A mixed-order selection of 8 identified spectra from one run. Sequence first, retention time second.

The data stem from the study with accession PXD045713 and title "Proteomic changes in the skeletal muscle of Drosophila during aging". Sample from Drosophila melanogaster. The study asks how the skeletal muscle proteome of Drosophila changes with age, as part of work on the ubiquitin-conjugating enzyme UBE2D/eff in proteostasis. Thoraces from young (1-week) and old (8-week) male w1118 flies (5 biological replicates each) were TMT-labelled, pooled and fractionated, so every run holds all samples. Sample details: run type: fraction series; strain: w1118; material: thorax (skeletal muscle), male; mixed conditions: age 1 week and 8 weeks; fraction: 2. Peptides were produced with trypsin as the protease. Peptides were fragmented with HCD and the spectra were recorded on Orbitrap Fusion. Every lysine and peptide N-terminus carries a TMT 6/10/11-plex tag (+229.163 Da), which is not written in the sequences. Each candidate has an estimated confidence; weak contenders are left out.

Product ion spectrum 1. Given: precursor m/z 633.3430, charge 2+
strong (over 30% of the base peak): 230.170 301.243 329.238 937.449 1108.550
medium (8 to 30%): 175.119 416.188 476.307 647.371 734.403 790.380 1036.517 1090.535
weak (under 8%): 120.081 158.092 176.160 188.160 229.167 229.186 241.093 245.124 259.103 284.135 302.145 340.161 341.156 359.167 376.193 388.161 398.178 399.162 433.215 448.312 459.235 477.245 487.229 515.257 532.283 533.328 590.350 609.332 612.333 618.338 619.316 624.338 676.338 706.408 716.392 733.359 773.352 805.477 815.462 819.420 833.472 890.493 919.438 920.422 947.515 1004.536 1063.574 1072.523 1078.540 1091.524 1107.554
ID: VFGGGSVGGGSR (almost certain)
Matched peaks:
  230.170 cleaved tag
  937.449 y11
  329.238 b1
  301.243 a1
  734.403 b6
  790.380 y10
  175.119 y1
  416.188 y5-NH3
  476.307 b2
  647.371 b5
  158.092 y1-NH3
  833.472 b7
  706.408 a6
  733.359 y9
  624.338 p-H2O 2+
  890.493 b8
  245.124 y2-NH3
  716.392 b6-H2O
  433.215 y5
  805.477 a7
  359.167 y4-NH3
  533.328 b3
  302.145 y3-NH3
  947.515 b9
  1004.536 b10
  676.338 y8
  590.350 b4
  448.312 a2
  259.103 GGGS internal
  532.283 y6
  919.438 y11-H2O
  920.422 y11-NH3
  773.352 y10-NH3
  376.193 y4
  619.316 y7
  515.257 y6-NH3
  815.462 b7-H2O
  120.081 Imm-F
tR = 38.9 min

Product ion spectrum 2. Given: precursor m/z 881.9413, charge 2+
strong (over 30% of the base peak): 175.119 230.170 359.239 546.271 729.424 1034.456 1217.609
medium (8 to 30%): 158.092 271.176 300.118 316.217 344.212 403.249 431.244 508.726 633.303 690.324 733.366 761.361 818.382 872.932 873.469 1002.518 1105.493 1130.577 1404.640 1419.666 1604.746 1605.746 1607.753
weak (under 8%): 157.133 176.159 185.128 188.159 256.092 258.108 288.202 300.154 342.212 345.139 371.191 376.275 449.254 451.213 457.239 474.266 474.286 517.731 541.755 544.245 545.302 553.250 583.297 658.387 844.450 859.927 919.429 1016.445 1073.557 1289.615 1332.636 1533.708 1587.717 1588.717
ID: NSDSGAGTDALADALR (almost certain)
Matched peaks:
  359.239 y3
  729.424 y7
  546.271 b3
  1217.609 y13
  175.119 y1
  230.170 cleaved tag
  1034.456 b9
  1105.493 b10
  344.212 b1
  761.361 b6
  690.324 b5
  1404.640 b13
  633.303 b4
  1130.577 y12
  818.382 b7
  431.244 b2
  316.217 a1
  872.932 p-H2O 2+
  733.366 a6
  1419.666 y15
  1002.518 y10
  271.176 y2-NH3
  403.249 a2
  158.092 y1-NH3
  1332.636 y14
  474.266 y4
  288.202 y2
  300.154 DAL internal
  919.429 b8
  545.302 y5
  342.212 y3-NH3
  1073.557 y11
  844.450 y8
  1289.615 b12
  457.239 y4-NH3
  157.133 AL-CO internal
  185.128 AL internal
  371.191 DALA internal
  258.108 ADA internal
  658.387 y6
  1016.445 b9-H2O
  345.139 AGTD internal
tR = 56.3 min

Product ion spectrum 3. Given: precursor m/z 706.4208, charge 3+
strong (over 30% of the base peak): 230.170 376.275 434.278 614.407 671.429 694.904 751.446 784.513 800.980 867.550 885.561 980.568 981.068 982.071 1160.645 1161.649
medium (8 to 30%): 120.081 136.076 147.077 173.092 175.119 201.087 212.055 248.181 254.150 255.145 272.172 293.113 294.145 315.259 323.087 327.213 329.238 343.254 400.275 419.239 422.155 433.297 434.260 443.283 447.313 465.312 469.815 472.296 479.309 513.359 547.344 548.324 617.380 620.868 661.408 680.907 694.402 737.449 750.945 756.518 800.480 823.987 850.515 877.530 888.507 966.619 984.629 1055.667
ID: IEQKPGEFIVVFPR (almost certain)
Matched peaks:
  230.170 cleaved tag
  1161.649 y10 M+1
  800.980 b10 2+ M+1
  1160.645 y10
  751.446 b9 2+ M+1
  694.904 b8 2+ M+1
  120.081 Imm-F
  800.480 b10 2+
  750.945 b9 2+
  479.309 b4 2+
  694.402 b8 2+
  255.145 y2-NH3
  547.344 b6-H2O 2+
  175.119 y1
  472.296 b2
  343.254 b1
  620.868 b7 2+
  617.380 y5
  272.172 y2
  315.259 a1
  419.239 y3
  877.530 y7
tR = 103.7 min

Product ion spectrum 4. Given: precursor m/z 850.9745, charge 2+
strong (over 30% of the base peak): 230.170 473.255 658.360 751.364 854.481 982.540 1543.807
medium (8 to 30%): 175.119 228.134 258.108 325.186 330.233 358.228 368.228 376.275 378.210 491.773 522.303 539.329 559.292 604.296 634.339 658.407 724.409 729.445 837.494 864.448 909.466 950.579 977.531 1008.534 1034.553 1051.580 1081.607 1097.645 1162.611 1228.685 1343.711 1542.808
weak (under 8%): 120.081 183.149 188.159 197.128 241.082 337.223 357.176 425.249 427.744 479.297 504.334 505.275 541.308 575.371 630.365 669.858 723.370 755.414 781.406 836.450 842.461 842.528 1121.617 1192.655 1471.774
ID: QDMFLLGQPGPLR (highly likely)
Matched peaks:
  230.170 cleaved tag
  473.255 b2
  751.364 b4
  522.303 y5-NH3
  864.448 b5
  1228.685 y11
  539.329 y5
  604.296 b3
  724.409 y7
  358.228 b1
  175.119 y1
  1343.711 y12
  977.531 b6
  1162.611 b8
  1034.553 b7
  837.494 y8
  1097.645 y10
  330.233 a1
  950.579 y9
  368.228 y3-NH3
  723.370 a4
  120.081 Imm-F
  842.461 p-NH3 2+
  425.249 y4-NH3
  836.450 a5
Probably mixed in: FQEFQVIAHENALAM[+15.9949]AQK/3 at m/z 850.45, with y1 376.275, y2 504.334, y3 575.371, b3 634.339, b4 781.406, b5 909.466, b6 1008.534, b7 1121.617, b8 1192.655
tR = 101.1 min

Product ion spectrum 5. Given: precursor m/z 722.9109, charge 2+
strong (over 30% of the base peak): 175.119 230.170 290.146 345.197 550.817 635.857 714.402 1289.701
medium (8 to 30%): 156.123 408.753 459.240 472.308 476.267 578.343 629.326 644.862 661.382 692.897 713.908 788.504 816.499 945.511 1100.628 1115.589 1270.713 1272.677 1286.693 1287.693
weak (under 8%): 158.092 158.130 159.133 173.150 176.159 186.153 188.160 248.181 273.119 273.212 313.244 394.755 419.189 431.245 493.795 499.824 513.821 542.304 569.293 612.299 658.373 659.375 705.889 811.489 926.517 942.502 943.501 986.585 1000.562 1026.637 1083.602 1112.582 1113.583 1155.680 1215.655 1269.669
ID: DNKPLEDR (almost certain)
Matched peaks:
  175.119 y1
  290.146 y2
  230.170 cleaved tag
  550.817 y7 2+
  714.402 p-NH3 2+
  635.857 b7 2+
  345.197 b1
  629.326 y5
  713.908 p-H2O 2+
  1100.628 y7
  816.499 b3
  788.504 a3
  472.308 NK internal
  1270.713 b7
  459.240 b2
  578.343 b6 2+
  1155.680 b6
  158.092 y1-NH3
  273.119 y2-NH3
  513.821 b5 2+
  542.304 y7-NH3 2+
  1083.602 y7-NH3
  431.245 a2
  612.299 y5-NH3
  419.189 y3
  493.795 y6 2+
  1026.637 b5
  986.585 y6
tR = 29.1 min

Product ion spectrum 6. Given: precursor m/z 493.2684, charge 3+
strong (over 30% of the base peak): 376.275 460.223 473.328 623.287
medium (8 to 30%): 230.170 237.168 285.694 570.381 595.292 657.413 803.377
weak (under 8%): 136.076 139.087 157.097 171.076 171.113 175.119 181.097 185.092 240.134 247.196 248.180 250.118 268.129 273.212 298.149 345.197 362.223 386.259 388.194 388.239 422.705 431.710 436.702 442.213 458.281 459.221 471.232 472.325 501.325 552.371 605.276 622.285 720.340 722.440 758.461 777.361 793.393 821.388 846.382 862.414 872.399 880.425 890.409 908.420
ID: DDYPTSPPK (almost certain)
Matched peaks:
  473.328 y2
  460.223 b2
  623.287 b3
  376.275 y1
  570.381 y3
  285.694 y3 2+
  230.170 cleaved tag
  595.292 a3
  237.168 y2 2+
  803.377 b5-H2O
  657.413 y4
  136.076 Imm-Y
  821.388 b5
  345.197 b1
  157.097 SP-CO internal
  890.409 b6-H2O
  720.340 b4
  880.425 a6
  793.393 a5
  908.420 b6
  185.092 SP internal
  758.461 y5
  552.371 y3-H2O
  442.213 b2-H2O
  605.276 b3-H2O
tR = 36.7 min

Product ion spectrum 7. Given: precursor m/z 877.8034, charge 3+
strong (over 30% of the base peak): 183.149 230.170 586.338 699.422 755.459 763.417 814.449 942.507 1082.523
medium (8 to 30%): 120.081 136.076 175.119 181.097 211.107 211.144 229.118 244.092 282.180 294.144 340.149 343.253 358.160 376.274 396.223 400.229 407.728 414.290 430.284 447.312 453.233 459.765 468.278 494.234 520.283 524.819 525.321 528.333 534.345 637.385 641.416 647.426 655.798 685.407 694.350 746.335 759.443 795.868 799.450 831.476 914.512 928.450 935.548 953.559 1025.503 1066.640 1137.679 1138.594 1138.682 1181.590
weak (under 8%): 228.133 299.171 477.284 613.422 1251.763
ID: IGGEIDQPIANLVGPSFSLFGDR (almost certain)
Matched peaks:
  942.507 b7
  814.449 b6
  1082.523 y10
  586.338 b4
  230.170 cleaved tag
  699.422 b5
  1181.590 y11
  1025.503 y9
  175.119 y1
  914.512 a7
  340.149 EID-H2O internal
  343.253 b1
  244.092 GGE internal
  120.081 Imm-F
  396.223 PIAN internal
  358.160 EID internal
  694.350 y6
  928.450 y8
  494.234 y4
  282.180 PIA internal
  299.171 IAN internal
tR = 141.5 min

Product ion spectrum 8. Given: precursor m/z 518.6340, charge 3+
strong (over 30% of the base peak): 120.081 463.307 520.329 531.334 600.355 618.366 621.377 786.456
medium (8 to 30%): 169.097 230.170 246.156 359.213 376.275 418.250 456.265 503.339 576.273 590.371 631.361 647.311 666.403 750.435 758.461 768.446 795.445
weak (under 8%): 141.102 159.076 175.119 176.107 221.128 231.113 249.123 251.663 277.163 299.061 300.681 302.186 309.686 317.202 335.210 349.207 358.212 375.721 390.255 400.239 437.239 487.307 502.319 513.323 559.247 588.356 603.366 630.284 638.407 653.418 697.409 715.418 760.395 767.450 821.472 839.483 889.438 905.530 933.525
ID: STLSPAFTGSK (almost certain)
Matched peaks:
  520.329 y3
  618.366 b4
  786.456 b6
  120.081 Imm-F
  600.355 b4-H2O
  621.377 y4
  463.307 y2
  531.334 b3
  376.275 y1
  230.170 cleaved tag
  418.250 b2
  758.461 a6
  768.446 y5
  750.435 y5-H2O
  169.097 PA internal
  590.371 a4
  503.339 a3
  603.366 y4-H2O
  502.319 y3-H2O
  221.128 FT-CO internal
  141.102 PA-CO internal
  317.202 b1
  933.525 b7
  905.530 a7
  375.721 y5-H2O 2+
  249.123 FT internal
  821.472 y6-H2O
  839.483 y6
  697.409 b5-H2O
  302.186 y4-H2O 2+
  159.076 TG internal
  715.418 b5
  251.663 y3-H2O 2+
  390.255 a2
  513.323 b3-H2O
  400.239 b2-H2O
  231.113 FT-H2O internal
tR = 57.1 min